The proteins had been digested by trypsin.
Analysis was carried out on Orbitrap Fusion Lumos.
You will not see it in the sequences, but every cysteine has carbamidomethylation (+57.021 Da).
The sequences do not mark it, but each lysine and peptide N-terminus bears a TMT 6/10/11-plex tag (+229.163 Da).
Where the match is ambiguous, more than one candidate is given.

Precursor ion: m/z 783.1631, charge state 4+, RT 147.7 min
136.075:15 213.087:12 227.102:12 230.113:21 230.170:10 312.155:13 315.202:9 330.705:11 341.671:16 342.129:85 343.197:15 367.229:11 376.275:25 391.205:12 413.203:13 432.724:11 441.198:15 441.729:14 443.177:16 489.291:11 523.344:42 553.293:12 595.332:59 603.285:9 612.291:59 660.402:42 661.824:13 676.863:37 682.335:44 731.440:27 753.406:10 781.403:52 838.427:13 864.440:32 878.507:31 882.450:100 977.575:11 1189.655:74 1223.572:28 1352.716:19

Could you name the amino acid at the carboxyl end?
That is lysine (K).

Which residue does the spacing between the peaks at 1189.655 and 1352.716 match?
Measured gap 163.061 versus residue mass 163.063: a match to tyrosine (Y).

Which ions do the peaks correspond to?
376.275 (y1 +K), 523.344 (y2 +F), 660.402 (y3 +H), 330.705 (y3++), 731.440 (y4 +A), 878.507 (y5 +F), 977.575 (y6 +V), 489.291 (y6++), 1189.655 (y8 +PD), 595.332 (y8++), 1352.716 (y9 +Y), 676.863 (y9++), 367.229 (b1 +H), 553.293 (b3 +GE), 682.335 (b4 +E), 341.671 (b4++), 781.403 (b5 +V), 391.205 (b5++), 882.450 (b6 +T), 441.729 (b6++), 1223.572 (b9 +PED), 612.291 (b9++), 661.824 (b10++ +V), 864.440 (b6-H2O), 432.724 (b6-H2O++), 603.285 (b9-H2O++), 753.406 (a5), 213.087 (int. PD), 227.102 (int. PE), 230.113 (int. SAA), 312.155 (int. PDV), 342.129 (int. PED), 343.197 (int. LSAA), 441.198 (int. PEDV), 443.177 (int. TPED), 136.075 (imm(Y)), 230.170 (intact tag)

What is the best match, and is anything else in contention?
HGEEVTPEDVLSAAIYPDVFAHFK [99%]

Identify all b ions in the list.
b1, b3, b4, b5, b6, b9 and b10.

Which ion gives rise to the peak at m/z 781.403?
The identity of the m/z 781.403 peak is b5: the first 5 residues (HGEEV), charge 1+.